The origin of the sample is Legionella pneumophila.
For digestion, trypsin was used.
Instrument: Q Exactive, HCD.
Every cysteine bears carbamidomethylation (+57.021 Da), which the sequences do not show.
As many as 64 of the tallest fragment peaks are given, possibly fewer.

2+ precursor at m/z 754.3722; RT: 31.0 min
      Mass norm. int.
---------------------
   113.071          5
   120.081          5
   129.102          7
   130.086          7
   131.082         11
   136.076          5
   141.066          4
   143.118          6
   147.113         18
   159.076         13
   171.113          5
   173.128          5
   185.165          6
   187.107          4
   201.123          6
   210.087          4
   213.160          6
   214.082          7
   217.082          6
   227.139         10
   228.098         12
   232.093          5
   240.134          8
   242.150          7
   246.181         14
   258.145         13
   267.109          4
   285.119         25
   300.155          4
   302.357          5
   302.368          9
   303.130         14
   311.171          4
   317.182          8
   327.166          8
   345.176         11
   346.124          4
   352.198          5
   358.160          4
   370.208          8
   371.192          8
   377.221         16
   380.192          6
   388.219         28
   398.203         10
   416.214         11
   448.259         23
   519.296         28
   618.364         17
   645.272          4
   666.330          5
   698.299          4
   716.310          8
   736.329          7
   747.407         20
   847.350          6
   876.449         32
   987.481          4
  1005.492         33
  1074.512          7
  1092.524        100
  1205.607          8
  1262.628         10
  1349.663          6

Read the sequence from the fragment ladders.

The precursor's neutral mass is 1506.730 Da, given m/z 754.3722 and charge 2+.

y ions read from the C-terminal end; the starting point is water plus a proton (19.018):
y1 147.113: +128.095 = K
y2 246.181: +99.068 = V
y3 377.221: +131.040 = M
y4 448.259: +71.038 = A
y5 519.296: +71.037 = A
y6 618.364: +99.068 = V
y7 747.407: +129.043 = E
y8 876.449: +129.042 = E
y9 1005.492: +129.043 = E
y10 1092.524: +87.032 = S
y11 1205.607: +113.083 = L/I
y12 1262.628: +57.021 = G
y13 1349.663: +87.035 = S
From the final y ion to the full peptide (MH+): 158.07 = possibly A + S, or G + T

b ladder (N-terminus first), start = proton (1.007):
b2 159.076: +158.069 = possibly A + S, or G + T
b4 303.130: +144.054 = possibly G + S
b5 416.214: +113.084 = L/I

Sequence with mass gaps: (158.069 Da)SGLSEEEVAAMVK. Read L as L or I.

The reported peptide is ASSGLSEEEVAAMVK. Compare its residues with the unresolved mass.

- AS: calculated 158.069, observed 158.069
Calculated mass 1506.724 Da; observed 1506.730 Da.

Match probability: 0.99
Ions assigned:
m/z 1092.524: y10
m/z 1005.492: y9
m/z 876.449: y8
m/z 519.296: y5
m/z 388.219: a5
m/z 285.119: b4-H2O
m/z 448.259: y4
m/z 747.407: y7
m/z 147.113: y1
m/z 618.364: y6
m/z 377.221: y3
m/z 246.181: y2
m/z 303.130: b4
m/z 159.076: b2
m/z 258.145: internal-SGL
m/z 228.098: b3-H2O
m/z 416.214: b5
m/z 131.082: a2
m/z 345.176: internal-SSGL
m/z 398.203: b5-H2O
m/z 1262.628: y12
m/z 371.192: internal-EVAA
m/z 1205.607: y11
m/z 240.134: internal-SGL-H2O
m/z 1074.512: y10-H2O
m/z 130.086: y1-NH3
m/z 242.150: internal-VAA
m/z 214.082: internal-SSG-H2O
m/z 129.102: y1-H2O
m/z 201.123: internal-LS
m/z 217.082: internal-SE
m/z 1349.663: y13
m/z 143.118: internal-GL-CO
m/z 232.093: internal-SSG
m/z 173.128: internal-LS-CO
m/z 171.113: internal-GL
m/z 666.330: y13-H2O++
m/z 987.481: y9-H2O
m/z 358.160: internal-EEV
m/z 300.155: internal-EVA
m/z 141.066: b2-H2O
m/z 346.124: internal-SEE